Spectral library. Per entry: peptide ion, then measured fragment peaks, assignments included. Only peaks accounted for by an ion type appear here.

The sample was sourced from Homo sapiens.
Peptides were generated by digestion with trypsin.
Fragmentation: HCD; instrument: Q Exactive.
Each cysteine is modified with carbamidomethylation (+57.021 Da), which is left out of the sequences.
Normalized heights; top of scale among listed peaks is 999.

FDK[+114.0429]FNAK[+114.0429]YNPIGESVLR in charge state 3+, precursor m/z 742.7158
102.06 60 E immonium
120.08 558 F immonium
136.08 458 Y immonium
158.09 64 y1-NH3
175.12 234 y1
183.15 318 PI-CO internal
211.14 100 PI internal
235.11 78 a2
263.10 75 b2
278.11 82 YN internal
288.20 53 y2
314.18 65 AK[+114.0429] internal
435.76 243 y8++
474.30 190 y4
487.23 45 b3-H2O
505.24 154 b3
520.25 67 K[+114.0429]YN internal
603.35 85 y5
652.31 59 b4
660.37 999 y6
773.45 196 y7
837.39 47 b6
870.51 775 y8
984.55 135 y9
1147.61 102 y10
Confidence: 90%